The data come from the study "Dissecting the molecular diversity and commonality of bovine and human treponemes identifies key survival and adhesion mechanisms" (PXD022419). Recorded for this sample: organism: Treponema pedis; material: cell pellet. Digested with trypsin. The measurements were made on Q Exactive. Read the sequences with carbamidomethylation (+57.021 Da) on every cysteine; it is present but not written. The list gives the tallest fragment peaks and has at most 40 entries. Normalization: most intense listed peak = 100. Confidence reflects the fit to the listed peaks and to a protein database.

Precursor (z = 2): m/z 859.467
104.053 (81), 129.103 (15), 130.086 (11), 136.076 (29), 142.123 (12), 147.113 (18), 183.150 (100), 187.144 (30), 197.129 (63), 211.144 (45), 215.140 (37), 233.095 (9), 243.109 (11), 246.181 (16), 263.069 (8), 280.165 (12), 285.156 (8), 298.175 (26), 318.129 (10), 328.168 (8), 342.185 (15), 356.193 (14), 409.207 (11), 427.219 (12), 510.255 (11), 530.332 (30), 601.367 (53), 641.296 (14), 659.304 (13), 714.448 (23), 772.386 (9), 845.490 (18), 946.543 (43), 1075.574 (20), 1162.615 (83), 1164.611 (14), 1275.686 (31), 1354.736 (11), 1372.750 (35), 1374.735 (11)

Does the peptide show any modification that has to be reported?
The answer is no.

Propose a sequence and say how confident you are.
ITMPLSETMIAGNLVK
Chance of being right: 99%
Next best: none

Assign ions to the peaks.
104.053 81 Imm-M
129.103 15 y(1)-H2O
130.086 11 y(1)-NH3
136.076 29 none
142.123 12 none
147.113 18 y(1)
183.150 100 int PL-CO
187.144 30 a(2)
197.129 63 b(2)-H2O
211.144 45 int PL
215.140 37 b(2)
233.095 9 int TM
243.109 11 int AGN
246.181 16 y(2)
263.069 8 none
280.165 12 int PLS-H2O
285.156 8 int GNL
298.175 26 int PLS
318.129 10 int SET
328.168 8 b(3)-H2O
342.185 15 int MPL
356.193 14 int IAGN
409.207 11 none
427.219 12 int PLSE
510.255 11 none
530.332 30 y(5)
601.367 53 y(6)
641.296 14 none
659.304 13 int PLSETM
714.448 23 y(7)
772.386 9 b(7)
845.490 18 y(8)
946.543 43 y(9)
1075.574 20 y(10)
1162.615 83 y(11)
1164.611 14 none
1275.686 31 y(12)
1354.736 11 y(13)-H2O
1372.750 35 y(13)
1374.735 11 none

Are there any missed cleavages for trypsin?
Missed sites: 0.